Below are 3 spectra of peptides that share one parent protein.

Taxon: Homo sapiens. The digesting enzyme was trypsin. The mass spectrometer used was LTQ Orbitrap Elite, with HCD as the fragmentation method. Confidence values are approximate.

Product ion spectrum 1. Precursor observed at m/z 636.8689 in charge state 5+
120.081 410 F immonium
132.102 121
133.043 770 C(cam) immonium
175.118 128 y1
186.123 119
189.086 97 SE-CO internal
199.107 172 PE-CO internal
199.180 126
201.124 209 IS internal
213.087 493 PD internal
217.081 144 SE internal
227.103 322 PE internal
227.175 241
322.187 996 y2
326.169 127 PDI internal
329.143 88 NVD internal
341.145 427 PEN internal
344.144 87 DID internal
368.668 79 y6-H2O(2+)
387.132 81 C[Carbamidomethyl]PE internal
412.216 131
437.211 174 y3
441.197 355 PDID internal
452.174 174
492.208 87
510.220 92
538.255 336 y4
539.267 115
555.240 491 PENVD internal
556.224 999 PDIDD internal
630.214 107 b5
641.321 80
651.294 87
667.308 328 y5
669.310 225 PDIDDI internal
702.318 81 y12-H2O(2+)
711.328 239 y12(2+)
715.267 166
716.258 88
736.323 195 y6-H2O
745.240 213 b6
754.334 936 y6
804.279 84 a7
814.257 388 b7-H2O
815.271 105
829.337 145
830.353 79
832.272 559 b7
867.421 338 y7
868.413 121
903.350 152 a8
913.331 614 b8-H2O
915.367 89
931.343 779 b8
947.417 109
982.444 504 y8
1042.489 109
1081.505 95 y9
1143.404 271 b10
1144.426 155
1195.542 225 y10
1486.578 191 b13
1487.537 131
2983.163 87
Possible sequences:
* DDFDHDSVPDIDDIC[Carbamidomethyl]PENVDISETDFR (prob. 99%)

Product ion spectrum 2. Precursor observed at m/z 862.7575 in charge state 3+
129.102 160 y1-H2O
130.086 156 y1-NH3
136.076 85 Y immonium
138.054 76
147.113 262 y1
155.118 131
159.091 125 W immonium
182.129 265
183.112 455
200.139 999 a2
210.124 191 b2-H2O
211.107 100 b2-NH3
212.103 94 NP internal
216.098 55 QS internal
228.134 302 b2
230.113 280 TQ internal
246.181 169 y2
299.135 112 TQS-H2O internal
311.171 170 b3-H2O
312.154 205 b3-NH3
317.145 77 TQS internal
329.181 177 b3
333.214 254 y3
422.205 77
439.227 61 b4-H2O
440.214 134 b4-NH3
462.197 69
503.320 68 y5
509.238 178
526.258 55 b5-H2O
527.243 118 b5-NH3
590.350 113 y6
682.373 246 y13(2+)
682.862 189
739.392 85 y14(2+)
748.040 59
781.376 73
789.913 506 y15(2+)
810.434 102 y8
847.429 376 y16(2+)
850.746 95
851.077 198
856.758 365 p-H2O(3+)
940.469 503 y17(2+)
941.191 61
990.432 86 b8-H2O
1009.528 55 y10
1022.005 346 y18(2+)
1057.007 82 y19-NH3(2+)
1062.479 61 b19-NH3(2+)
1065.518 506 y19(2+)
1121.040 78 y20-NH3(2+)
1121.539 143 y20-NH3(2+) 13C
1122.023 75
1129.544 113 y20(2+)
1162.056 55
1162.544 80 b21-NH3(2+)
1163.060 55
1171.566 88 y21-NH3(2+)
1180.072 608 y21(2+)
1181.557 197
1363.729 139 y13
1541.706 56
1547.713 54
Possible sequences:
* QVTQSYWDTNPTRAQGYSGLSVK (prob. 99%)

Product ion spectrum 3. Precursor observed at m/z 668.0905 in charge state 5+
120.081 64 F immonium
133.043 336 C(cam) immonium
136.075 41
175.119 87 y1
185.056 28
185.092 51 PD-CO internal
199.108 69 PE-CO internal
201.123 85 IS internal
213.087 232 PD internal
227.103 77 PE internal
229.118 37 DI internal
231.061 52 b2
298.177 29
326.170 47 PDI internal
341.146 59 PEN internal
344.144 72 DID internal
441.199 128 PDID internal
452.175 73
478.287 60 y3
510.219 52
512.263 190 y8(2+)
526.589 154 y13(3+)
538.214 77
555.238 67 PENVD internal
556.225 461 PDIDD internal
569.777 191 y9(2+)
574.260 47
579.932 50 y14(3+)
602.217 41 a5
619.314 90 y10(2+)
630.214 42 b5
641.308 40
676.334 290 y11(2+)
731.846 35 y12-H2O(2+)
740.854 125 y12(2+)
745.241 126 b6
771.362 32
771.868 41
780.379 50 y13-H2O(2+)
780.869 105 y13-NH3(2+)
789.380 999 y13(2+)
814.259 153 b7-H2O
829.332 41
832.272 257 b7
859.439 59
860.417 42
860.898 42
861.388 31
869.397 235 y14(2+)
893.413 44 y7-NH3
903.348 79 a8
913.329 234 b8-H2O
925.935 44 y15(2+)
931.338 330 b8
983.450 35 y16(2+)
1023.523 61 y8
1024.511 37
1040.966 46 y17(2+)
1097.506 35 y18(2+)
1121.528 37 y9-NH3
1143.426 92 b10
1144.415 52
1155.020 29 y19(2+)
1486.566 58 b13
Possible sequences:
* DDFDHDSVPDIDDIC[Carbamidomethyl]PENVDISETDFRR (prob. 99%)

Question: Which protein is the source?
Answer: Thrombospondin-1 (THBS1, P07996).

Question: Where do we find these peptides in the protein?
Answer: DDFDHDSVPDIDDICPENVDISETDFR (932-958), DDFDHDSVPDIDDICPENVDISETDFRR (932-959), QVTQSYWDTNPTRAQGYSGLSVK (1042-1064).

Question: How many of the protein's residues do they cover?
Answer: Coverage 4% (51/1170 residues).